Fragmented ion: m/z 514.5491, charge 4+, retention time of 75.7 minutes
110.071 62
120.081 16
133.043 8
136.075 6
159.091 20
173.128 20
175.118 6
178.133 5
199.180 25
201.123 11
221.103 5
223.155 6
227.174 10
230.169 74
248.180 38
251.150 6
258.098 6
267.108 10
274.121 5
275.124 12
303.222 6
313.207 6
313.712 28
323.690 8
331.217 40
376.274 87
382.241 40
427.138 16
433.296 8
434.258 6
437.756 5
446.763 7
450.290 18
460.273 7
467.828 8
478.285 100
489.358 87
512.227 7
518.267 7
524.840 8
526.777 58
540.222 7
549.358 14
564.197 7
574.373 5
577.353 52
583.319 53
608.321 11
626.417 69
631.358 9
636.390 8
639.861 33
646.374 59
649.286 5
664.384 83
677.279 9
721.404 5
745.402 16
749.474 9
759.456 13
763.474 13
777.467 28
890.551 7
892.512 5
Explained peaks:
478.285 → b2
489.358 → y2
376.274 → y1
664.384 → b4
230.169 → tag ion
626.417 → y3
110.071 → imm H
646.374 → b4-H2O
526.777 → y6²⁺
583.319 → y7²⁺
577.353 → b3
331.217 → b1
382.241 → y4²⁺
639.861 → y8²⁺
313.712 → y3²⁺
777.467 → b5
199.180 → LL-CO internal
173.128 → SL-CO internal
450.290 → a2
120.081 → imm F
427.138 → C[+57.0215]EH internal
549.358 → a3
759.456 → b5-H2O
763.474 → y4
275.124 → HH internal
201.123 → SL internal
267.108 → EH internal
227.174 → LL internal
749.474 → a5
133.043 → imm C(cam)
636.390 → a4
540.222 → IC[+57.0215]EH internal
518.267 → y6-NH3²⁺
446.763 → y5²⁺
564.197 → C[+57.0215]EHH internal
460.273 → b2-H2O
890.551 → b6
303.222 → a1
223.155 → HL-CO internal
251.150 → HL internal
274.121 → IC[+57.0215] internal
892.512 → y5
437.756 → y5-H2O²⁺
Leading candidate: [+229.1629]-TFVSLLIC[+57.0215]EHHLK[+229.1629]
P(correct): 0.99
Modified residues: a TMT 6/10/11-plex tag on the N-terminus, carbamidomethylation on C8 and a TMT 6/10/11-plex tag on K13 | Chemical formula: C89[13C]8H157N21[15N]2O23S | Error: -3.9 ppm | Intensity explained: 86% | Bond coverage: 12 of 12 | Protein match: Antiviral innate immune response receptor RIG-I (Rigi, Q6Q899) | Location: 272-284 | Neutral mass: 2054.167 Da | Residues the ladder does not order: none

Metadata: Sample origin: Mus musculus. Digest: trypsin. Fragmentation: HCD; instrument: Q Exactive Plus.